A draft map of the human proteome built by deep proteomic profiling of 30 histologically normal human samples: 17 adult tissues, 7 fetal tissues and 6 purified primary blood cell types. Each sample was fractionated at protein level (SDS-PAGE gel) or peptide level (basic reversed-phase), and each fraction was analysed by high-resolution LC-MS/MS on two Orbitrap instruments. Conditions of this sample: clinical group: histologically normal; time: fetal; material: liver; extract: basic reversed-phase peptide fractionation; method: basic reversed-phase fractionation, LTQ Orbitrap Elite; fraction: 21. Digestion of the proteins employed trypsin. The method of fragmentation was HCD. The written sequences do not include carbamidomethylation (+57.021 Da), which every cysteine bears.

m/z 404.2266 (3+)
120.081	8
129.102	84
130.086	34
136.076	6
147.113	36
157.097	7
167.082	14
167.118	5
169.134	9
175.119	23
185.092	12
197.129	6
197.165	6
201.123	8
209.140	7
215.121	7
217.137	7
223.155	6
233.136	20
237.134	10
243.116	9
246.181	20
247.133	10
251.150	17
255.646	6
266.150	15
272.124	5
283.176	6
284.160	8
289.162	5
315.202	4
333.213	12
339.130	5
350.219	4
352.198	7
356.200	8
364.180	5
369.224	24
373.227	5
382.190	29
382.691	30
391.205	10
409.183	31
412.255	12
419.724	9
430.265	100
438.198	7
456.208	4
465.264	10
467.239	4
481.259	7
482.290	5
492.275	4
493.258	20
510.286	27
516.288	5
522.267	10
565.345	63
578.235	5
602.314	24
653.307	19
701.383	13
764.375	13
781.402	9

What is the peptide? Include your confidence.
KMLHVGDPSVK
Chance of being right: 99%
Alternative assignments: none found

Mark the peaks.
147.11 [y_1]; 246.18 [y_2]; 333.21 [y_3]; 430.27 [y_4]; 602.31 [y_6]; 701.38 [y_7]; 419.72 [y_8 2+]; 373.23 [b_3]; 510.29 [b_4]; 255.65 [b_4 2+]; 781.40 [b_7]; 391.21 [b_7 2+]; 129.10 [y_1-H2O]; 130.09 [y_1-NH3]; 315.20 [y_3-H2O]; 412.26 [y_4-H2O]; 243.12 [b_2-NH3]; 356.20 [b_3-NH3]; 492.28 [b_4-H2O]; 493.26 [b_4-NH3]; 247.13 [b_4-NH3 2+]; 764.38 [b_7-NH3]; 382.69 [b_7-NH3 2+]; 482.29 [a_4]; 157.10 [internal VG]; 167.08 [internal PS-H2O]; 185.09 [internal PS]; 209.14 [internal HV-CO]; 223.16 [internal LH-CO]; 237.13 [internal HV]; 251.15 [internal LH]; 266.15 [internal PSV-H2O]; 272.12 [internal VGD]; 284.16 [internal PSV]; 350.22 [internal LHV]; 382.19 [internal MLH]; 409.18 [internal HVGD]; 481.26 [internal MLHV]